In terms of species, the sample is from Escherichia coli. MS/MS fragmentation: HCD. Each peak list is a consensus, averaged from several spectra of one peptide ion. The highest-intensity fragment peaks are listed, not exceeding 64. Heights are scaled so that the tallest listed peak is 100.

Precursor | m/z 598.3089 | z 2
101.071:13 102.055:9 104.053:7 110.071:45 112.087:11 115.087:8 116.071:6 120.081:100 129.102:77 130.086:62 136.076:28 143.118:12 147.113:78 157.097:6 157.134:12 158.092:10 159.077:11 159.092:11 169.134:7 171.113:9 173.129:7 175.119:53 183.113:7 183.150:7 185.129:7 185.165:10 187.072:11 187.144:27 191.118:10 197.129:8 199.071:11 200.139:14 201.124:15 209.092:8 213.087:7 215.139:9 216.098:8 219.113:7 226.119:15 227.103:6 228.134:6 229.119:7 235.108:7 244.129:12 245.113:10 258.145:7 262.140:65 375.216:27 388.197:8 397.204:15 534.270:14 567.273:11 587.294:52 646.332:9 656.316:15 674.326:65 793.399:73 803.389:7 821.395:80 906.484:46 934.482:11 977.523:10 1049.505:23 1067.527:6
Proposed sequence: FARPDSFIDK
Posterior probability: 0.99
Alternatives: none found
Modifications: none; Formula: C55H82N14O16; Share of listed intensity explained: 65%; Bonds covered: 7 of 9; Protein: Amidophosphoribosyltransferase (purF, P0AG16); Protein's organism: Escherichia coli; Order taken from the database: F1-A2, P4-D5
Fragment ions:
120.081,Imm-F
821.395,b7
147.113,y1
129.102,y1-H2O
793.399,a7
262.140,y2
674.326,b6
130.086,y1-NH3
587.294,b5
906.484,a8
375.216,b3
1049.505,b9
201.124,int. ID-CO
656.316,b6-H2O
244.129,y2-H2O
934.482,b8
112.087,Imm-R-NH3
245.113,y2-NH3
191.118,a2
646.332,a6
219.113,b2
803.389,b7-H2O
213.087,int. PD
229.119,int. ID
235.108,int. SF